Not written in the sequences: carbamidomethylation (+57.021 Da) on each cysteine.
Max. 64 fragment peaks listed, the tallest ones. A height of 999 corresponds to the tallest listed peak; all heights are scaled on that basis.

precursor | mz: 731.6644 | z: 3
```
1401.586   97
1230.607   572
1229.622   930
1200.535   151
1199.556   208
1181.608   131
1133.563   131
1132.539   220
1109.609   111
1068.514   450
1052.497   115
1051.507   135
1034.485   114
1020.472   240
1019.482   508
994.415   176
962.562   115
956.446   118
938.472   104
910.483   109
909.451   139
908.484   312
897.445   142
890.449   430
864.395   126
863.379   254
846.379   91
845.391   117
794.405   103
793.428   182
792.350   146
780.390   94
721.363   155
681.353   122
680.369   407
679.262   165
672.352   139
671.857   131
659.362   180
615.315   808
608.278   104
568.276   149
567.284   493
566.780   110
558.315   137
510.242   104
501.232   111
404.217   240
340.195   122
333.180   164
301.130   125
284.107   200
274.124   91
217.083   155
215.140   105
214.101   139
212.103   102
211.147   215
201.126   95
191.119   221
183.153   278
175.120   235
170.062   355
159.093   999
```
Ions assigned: y3 +GEK = 333.180, y4 +A = 404.217, y5 +Y = 567.284, y6 +I = 680.369, y8 +DI = 908.484, y9 +C = 1068.514, y10 +M = 1199.556, b7 = 679.262, b8 +L = 792.350, b9 +A = 863.379, b10 +M = 994.415, a2 = 191.119
Proposed peptide: AFGGGCELAMMCDIIYAGEK
Reliability: firm, 99%
Modified residues: only the fixed ones | Theoretical neutral mass: 2191.9411 Da | Precursor mass error: +13.8 ppm | Intensity explained: 23% | Bonds covered: 10 of 19 | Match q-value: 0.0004 | Taxon: Homo sapiens | Observed mass: 2191.971 Da | Stretches of unproven order: A1-E7, D13-I14, G18-K20

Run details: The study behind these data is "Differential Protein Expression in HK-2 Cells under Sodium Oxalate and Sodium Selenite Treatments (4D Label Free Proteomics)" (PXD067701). The sample was sourced from Homo sapiens. The sample: strain: HK-2; material: cells. Peptides were generated by digestion with trypsin. Instrument = Q Exactive; fragmentation = HCD.